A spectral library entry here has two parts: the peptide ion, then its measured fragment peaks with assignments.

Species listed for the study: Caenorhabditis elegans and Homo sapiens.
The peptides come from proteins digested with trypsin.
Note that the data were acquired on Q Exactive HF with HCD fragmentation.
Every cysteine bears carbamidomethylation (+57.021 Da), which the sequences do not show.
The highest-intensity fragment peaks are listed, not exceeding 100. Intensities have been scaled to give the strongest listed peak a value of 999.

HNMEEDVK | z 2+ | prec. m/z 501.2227
{70.066, 114}
{72.081, 180} "imm V"
{84.045, 54} "imm E-H2O"
{84.081, 286} "imm K-NH3"
{86.097, 123}
{87.055, 30} "imm N"
{87.080, 31}
{88.040, 71} "imm D"
{99.092, 46}
{101.071, 83}
{101.108, 82} "imm K"
{102.055, 73} "imm E"
{110.072, 999} "imm H"
{115.087, 32}
{128.070, 70}
{128.082, 30}
{129.066, 58}
{129.102, 648} "y1-H2O"
{130.086, 384} "y1-NH3"
{138.066, 31}
{141.066, 54}
{141.103, 122}
{143.082, 65}
{147.113, 768} "y1"
{155.094, 37}
{156.064, 56}
{156.077, 95}
{159.077, 104}
{167.082, 32}
{169.097, 86}
{171.113, 41}
{173.129, 65}
{175.119, 234}
{185.092, 268}
{185.128, 37}
{187.071, 146}
{187.107, 33}
{195.076, 33}
{201.125, 53}
{207.088, 102}
{210.057, 83}
{213.087, 619}
{214.156, 34}
{218.150, 46}
{224.116, 40} "a2"
{224.140, 39}
{228.171, 55} "y2-H2O"
{230.076, 42}
{230.115, 41}
{235.083, 82} "b2-NH3"
{238.118, 82}
{239.149, 42}
{240.134, 171}
{242.150, 62}
{246.090, 74}
{246.181, 332} "y2"
{252.110, 274} "b2"
{256.129, 110}
{257.160, 136}
{258.145, 320}
{260.196, 65}
{261.089, 33}
{266.114, 126}
{275.171, 159}
{284.124, 575}
{299.140, 32}
{301.114, 58}
{311.172, 35}
{313.188, 32}
{316.175, 41}
{337.151, 131}
{355.161, 399} "a3"
{355.236, 45}
{365.139, 58} "b3-H2O"
{374.120, 50} "internal EED"
{383.153, 54} "b3"
{390.192, 39}
{426.198, 204}
{447.217, 50}
{483.329, 35}
{484.215, 105}
{484.314, 66}
{491.724, 39}
{492.218, 38} "precursor-H2O^2+"
{504.242, 99}
{505.159, 35} "internal MEED"
{512.196, 70} "b4"
{575.281, 125}
{611.279, 31}
{619.199, 42}
{641.232, 40} "b5"
{646.319, 114}
{688.366, 43}
{690.348, 62}
{717.349, 105}
{733.658, 31}
{756.263, 216} "b6"
{788.382, 36}
{816.417, 41}
{864.374, 46} "y7"
ID confidence: secure, 99%